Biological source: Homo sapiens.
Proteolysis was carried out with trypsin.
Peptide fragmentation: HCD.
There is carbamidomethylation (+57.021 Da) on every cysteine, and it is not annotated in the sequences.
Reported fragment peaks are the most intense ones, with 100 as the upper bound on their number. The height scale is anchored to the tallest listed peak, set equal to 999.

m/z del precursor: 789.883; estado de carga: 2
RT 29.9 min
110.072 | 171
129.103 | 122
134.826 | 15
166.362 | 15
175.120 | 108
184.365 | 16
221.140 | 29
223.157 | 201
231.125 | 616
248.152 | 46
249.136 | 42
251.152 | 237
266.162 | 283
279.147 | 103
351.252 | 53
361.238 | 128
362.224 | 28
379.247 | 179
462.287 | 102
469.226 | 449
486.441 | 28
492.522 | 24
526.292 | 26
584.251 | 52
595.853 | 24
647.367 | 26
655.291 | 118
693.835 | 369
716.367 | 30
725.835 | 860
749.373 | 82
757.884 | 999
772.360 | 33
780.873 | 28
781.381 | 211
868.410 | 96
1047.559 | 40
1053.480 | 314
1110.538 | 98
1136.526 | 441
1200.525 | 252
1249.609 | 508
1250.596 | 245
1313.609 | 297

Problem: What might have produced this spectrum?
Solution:
1) KHIM[+15.9949]GQNVADYMR	0.99

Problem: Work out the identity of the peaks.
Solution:
110.07,imm(H)
175.12,y1+
223.16,internal-HI-CO
248.15,b2-H2O+
249.14,b2-NH3+
251.15,internal-HI
266.16,b2+
351.25,a3+
361.24,b3-H2O+
362.22,b3-NH3+
379.25,b3+
462.29,b4-CH4SO+
469.23,y3+
526.29,b4+
584.25,y4+
647.37,b6-CH4SO+
655.29,y5+
693.84,y12-CH4SO++
725.84,y12++
757.88,p-CH4SO++
780.87,p-H2O++
781.38,p-NH3++
868.41,y7+
1053.48,y9+
1110.54,b10+
1136.53,y10-CH4SO+
1200.53,y10+
1249.61,y11-CH4SO+
1313.61,y11+

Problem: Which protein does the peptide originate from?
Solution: Large ribosomal subunit protein uL18 (RPL5, P46777), residues 197 to 209.

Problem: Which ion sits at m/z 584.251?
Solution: Peak at m/z 584.251, assigned y4+: the last 4 residues (DYMR), charge 1+.

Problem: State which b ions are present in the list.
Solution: b2, b3, b4 and b10.